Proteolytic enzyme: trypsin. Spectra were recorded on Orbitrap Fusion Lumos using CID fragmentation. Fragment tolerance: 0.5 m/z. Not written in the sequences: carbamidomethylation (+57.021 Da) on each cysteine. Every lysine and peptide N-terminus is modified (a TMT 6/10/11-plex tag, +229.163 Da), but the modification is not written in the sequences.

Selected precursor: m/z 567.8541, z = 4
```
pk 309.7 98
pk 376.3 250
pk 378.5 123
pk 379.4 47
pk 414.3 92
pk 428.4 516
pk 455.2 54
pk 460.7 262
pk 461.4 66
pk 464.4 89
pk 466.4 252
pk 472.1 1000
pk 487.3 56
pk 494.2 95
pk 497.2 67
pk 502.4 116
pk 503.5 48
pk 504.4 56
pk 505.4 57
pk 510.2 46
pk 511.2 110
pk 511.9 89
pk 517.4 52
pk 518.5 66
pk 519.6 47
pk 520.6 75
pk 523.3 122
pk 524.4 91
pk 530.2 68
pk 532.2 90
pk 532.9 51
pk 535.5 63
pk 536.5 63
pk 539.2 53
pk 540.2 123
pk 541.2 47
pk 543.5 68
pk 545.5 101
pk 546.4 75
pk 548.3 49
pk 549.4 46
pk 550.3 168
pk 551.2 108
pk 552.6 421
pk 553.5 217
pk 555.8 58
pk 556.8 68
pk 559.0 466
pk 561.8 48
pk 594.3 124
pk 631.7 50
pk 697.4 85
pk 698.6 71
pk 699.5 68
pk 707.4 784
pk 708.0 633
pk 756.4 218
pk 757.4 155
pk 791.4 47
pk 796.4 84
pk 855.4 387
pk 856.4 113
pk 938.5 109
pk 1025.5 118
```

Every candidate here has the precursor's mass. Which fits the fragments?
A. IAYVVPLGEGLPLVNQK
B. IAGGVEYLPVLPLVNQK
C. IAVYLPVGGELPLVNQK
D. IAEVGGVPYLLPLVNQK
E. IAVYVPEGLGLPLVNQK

IAEVGGVPYLLPLVNQK, labeled D. The b and y ion matches total 8 for A, 8 for B, 6 for C, 12 for D and 8 for E.

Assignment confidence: near certain
Fragment assignments: y3^2 309.7; y1 376.3; b2 414.3; b7^2 428.4; y6^2 464.4; y2-NH3 487.3; y2 504.4; y10^2 707.4; b6 756.4; b7 855.4; b7 M+1 856.4